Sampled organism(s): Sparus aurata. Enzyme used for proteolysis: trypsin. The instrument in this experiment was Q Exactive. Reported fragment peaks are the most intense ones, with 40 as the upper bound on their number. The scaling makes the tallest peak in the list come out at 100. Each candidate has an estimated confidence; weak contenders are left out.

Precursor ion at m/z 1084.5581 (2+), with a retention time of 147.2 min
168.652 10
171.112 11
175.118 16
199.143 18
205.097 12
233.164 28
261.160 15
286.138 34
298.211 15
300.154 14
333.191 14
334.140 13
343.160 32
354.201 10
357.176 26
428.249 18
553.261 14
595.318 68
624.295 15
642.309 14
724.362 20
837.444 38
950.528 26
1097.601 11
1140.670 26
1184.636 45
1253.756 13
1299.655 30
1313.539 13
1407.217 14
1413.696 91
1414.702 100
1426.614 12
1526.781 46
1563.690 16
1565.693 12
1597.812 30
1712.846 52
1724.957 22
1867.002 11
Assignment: DGIGLDAINDSFLLEGSIYR (prob. 0.90)
Formula: C96H150N24O33
Theoretical neutral mass: 2167.0797 Da
Mass error: +10.1 ppm
Intensity explained: 76%
Backbone bonds with an ion: 14 of 19
From protein: Farnesyl pyrophosphate synthase (FDPS, A0A671WL43)
Residues: 151-170
Taxon: Sparus aurata
Neutral mass: 2167.102 Da
Residues whose order the peaks leave open: D1-I3, G16-Y19
Ions assigned: internal GI 171.112, y1 175.118, internal FL-CO 233.164, internal FL 261.160, b3 286.138, internal LDA 300.154, b4 343.160, internal GLDA 357.176, b6-H2O 553.261, y5 595.318, b7-H2O 624.295, b7 642.309, y6 724.362, y7 837.444, y8 950.528, y9 1097.601, y10 1184.636, y11 1299.655, y12 1413.696, y12+i 1414.702, y13 1526.781, y14 1597.812, y15 1712.846